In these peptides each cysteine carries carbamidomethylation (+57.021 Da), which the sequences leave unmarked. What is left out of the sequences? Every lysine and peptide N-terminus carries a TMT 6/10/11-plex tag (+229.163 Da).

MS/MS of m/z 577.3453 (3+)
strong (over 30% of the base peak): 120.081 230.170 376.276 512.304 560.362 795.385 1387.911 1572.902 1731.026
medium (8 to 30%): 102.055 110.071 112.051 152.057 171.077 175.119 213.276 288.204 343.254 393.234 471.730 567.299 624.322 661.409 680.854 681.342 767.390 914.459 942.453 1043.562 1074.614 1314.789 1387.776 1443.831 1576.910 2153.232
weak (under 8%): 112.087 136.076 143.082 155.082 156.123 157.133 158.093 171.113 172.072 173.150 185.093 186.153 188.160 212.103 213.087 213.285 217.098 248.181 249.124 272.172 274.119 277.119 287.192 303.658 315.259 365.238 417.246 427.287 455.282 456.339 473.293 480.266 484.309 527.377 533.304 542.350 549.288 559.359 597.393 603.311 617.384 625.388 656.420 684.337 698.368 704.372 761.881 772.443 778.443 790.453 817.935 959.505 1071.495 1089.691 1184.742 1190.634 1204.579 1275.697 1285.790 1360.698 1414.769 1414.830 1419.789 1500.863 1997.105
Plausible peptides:
  LIAEGNKEELR	0.90
Mods: only the fixed ones
Molecular formula: C70[13C]8H134N18[15N]2O23
Mass error: +0.1 ppm
Explained intensity: 16%
Cleavages seen: 8 of 10
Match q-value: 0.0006
From protein: Phosphopentomutase (PGM2, Q96G03)
Organism: Homo sapiens
Measured neutral mass: 1729.014 Da
Peak identities:
102.055,Imm-E
112.087,Imm-R-NH3
158.093,y1-NH3
175.119,y1
230.170,tag ion
288.204,y2
315.259,a1
343.254,b1
417.246,y3
456.339,b2
527.377,b3
656.420,b4
1074.614,y7
1184.742,b7
1387.776,y10

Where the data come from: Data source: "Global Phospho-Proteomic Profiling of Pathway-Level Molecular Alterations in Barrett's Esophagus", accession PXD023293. Organism(s): Homo sapiens. Experimental condition: material: esophageal biopsy; multiplexed: Barrett's esophagus, paired adjacent normal and non-Barrett's control biopsies. Proteolysis: trypsin. Mass spectrometer: Q Exactive HF-X. Processing: isotope clusters collapsed and converted to charge 1; other peaks left as measured.